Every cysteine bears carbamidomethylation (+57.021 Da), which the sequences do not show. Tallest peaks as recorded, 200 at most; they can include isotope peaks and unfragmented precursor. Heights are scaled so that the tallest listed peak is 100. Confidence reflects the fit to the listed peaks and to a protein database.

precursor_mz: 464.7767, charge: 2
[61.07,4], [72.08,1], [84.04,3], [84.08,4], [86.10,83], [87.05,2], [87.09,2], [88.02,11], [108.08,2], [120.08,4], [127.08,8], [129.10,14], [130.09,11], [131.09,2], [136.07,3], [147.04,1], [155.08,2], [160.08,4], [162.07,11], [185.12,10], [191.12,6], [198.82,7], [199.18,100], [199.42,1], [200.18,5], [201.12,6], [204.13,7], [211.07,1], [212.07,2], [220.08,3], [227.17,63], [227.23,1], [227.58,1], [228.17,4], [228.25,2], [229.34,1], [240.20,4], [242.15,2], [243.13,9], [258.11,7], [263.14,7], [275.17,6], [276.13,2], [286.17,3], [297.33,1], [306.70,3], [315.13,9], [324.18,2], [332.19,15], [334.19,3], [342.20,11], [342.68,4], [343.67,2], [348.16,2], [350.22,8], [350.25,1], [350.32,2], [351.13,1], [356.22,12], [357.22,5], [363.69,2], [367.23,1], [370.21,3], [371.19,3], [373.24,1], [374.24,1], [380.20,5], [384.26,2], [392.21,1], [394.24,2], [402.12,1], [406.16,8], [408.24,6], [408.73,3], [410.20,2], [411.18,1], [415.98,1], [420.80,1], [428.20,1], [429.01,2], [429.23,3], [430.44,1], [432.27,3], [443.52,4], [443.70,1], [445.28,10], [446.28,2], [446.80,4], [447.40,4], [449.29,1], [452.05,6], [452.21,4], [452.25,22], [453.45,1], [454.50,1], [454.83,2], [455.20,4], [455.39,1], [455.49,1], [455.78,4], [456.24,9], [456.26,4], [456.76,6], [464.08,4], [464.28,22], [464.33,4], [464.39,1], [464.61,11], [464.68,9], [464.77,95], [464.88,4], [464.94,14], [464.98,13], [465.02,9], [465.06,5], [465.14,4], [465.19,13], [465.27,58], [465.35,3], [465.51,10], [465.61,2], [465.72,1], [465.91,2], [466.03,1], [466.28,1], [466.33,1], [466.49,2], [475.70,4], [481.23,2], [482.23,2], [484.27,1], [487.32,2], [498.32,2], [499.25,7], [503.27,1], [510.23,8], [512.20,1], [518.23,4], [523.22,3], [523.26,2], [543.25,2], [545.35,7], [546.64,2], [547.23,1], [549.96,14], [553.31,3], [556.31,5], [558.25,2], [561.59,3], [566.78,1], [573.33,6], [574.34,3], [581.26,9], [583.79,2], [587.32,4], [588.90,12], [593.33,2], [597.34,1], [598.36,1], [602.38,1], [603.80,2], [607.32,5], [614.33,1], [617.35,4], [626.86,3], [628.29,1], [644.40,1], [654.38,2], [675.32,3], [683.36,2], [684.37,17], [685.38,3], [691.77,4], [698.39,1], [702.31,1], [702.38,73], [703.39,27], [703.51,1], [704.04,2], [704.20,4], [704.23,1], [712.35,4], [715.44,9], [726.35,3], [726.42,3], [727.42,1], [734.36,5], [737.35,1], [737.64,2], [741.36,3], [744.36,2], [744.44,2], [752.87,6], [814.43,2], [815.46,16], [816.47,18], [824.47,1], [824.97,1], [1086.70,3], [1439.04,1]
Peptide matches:
- LLEQLGAGK | 99%
Modified residues: none
Molecular formula: C41H73N11O13
Error: -0.1 ppm
Matched intensity: 44%
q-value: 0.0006
Order not fixed by the main ion series: G8-K9
Annotated peaks:
86.10  immonium L/I
129.10  y1-H2O
130.09  y1-NH3
131.09  y1-NH3 isotope
199.18  a2
200.18  a2 isotope
204.13  y2
227.17  b2
242.15  int. QL
258.11  int. EQ
275.17  y3
332.19  y4
342.68  y7-H2O^2+
356.22  b3
408.24  y8^2+
445.28  y5
456.26  prec-NH3^2+
464.77  prec^2+
484.27  b4
556.31  y6-NH3
573.33  y6
574.34  y6 isotope
654.38  b6
684.37  y7-H2O
685.38  y7-H2O isotope
702.38  y7
815.46  y8

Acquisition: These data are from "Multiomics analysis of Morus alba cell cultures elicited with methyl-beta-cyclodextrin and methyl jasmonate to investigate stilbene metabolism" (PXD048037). This one is from Morus alba. Sample conditions: material: suspension culture cells; extract: total protein, phenol extraction, tryptic digest. Peptides were produced with trypsin as the protease. The measurements used 6550 iFunnel Q-TOF LC/MS as the mass spectrometer and CID for fragmentation.